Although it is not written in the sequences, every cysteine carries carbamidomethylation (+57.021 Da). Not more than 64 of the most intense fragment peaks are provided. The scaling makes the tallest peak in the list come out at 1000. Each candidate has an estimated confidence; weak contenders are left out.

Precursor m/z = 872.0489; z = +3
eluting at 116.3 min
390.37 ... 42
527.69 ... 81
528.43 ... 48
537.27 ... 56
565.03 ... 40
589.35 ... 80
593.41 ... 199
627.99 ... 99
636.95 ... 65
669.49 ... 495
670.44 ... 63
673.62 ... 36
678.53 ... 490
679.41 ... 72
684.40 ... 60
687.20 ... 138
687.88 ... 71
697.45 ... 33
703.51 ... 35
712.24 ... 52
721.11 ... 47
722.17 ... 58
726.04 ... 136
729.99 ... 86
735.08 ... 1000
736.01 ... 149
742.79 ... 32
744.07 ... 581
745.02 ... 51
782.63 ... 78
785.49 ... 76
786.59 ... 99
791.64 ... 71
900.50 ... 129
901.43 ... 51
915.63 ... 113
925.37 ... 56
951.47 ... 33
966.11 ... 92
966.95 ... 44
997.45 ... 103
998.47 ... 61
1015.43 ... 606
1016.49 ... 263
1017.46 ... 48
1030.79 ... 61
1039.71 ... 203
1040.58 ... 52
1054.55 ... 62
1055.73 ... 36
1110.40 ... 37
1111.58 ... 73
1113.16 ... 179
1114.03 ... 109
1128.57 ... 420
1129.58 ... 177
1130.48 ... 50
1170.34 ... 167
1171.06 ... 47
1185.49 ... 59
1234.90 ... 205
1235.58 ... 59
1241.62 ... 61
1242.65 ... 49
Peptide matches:
* DAGIHHMYEMSTLIDDTM(+15.99)FNEK (0.99)
Modifications: oxidation on M18
Calculated monoisotopic mass: 2613.1186 Da
Mass error: +2.4 ppm
Matched intensity: 69%
Source protein: Citrate synthase (B9G79_15575, A0A1Z3NBN3)
Protein positions: 288-309
Stretches of unproven order: D1-Y8
Peak identities: y3 = 390.37, b9(2+) = 527.69, y4 = 537.27, b10(2+) = 593.41, b11-18(2+) = 627.99, b11(2+) = 636.95, b12-18(2+) = 678.53, y5 = 684.40, b12(2+) = 687.20, b13-18(2+) = 735.08, b13(2+) = 744.07, y6 = 785.49, y7 = 900.50, y7 M+1 = 901.43, b16(2+) = 915.63, b8 = 925.37, b17(2+) = 966.11, y8-18 = 997.45, y8 = 1015.43, y8 M+1 = 1016.49, b18(2+) = 1039.71, b9 = 1054.55, b9 M+1 = 1055.73, y9-17 = 1111.58, b19(2+) = 1113.16, y9 = 1128.57, b20(2+) = 1170.34, b10 = 1185.49, b21(2+) = 1234.90, y10 = 1241.62, y10 M+1 = 1242.65

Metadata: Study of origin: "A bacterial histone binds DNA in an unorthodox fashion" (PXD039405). Sample conditions: organism: Bdellovibrio bacteriovorus; material: cells; extract: sucrose gradient top fraction (soluble cytosolic proteins); method: LTQ Orbitrap Velos, CID, 120 min stepped gradient. Digest: trypsin. Spectra were acquired by CID fragmentation. Fragment m/z values are accurate only to about 0.5.